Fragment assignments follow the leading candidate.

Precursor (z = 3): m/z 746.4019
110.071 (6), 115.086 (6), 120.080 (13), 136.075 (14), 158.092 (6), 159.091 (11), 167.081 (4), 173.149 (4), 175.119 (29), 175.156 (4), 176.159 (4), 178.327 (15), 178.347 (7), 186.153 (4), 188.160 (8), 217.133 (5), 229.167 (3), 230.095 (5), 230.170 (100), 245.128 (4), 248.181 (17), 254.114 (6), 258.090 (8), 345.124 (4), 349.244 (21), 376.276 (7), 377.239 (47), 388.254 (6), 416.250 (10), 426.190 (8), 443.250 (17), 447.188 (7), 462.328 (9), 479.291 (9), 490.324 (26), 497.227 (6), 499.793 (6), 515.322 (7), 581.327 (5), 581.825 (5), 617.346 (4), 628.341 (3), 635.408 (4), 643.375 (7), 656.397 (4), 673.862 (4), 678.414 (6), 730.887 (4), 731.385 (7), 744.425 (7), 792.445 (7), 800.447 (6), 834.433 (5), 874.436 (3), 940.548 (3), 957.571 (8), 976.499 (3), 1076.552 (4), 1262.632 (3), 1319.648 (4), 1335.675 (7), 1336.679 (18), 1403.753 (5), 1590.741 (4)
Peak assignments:
  230.170 tag ion
  377.239 b1
  175.119 y1
  490.324 b2
  349.244 a1
  136.075 Imm-Y
  120.080 Imm-F
  479.291 y5 2+
  462.328 a2
  957.571 y5
  447.188 internal PFSD
  678.414 y3-NH3
  158.092 y1-NH3
  1403.753 y9
  834.433 b5
  345.124 internal PC(cam)S
  874.436 y12 2+
  940.548 y5-NH3
Likeliest peptide: (tmt)-FIPC(cam)SPFSDYVYK(tmt)R
Confidence: highly likely
Competing matches: none close
Calculated monoisotopic mass: 2236.1756 Da | Precursor error: +3.7 ppm | Explained intensity: 51% | Bonds covered: 5 of 13 | Precursor neutral mass: 2236.184 Da | Residues the ladder does not order: P3-S5, P6-D9, Y10-K13

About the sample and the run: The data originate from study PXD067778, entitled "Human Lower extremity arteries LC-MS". Species: Homo sapiens. The sample: material: lower extremity artery. Protease: trypsin. Spectra were recorded on TripleTOF 5600 using HCD fragmentation.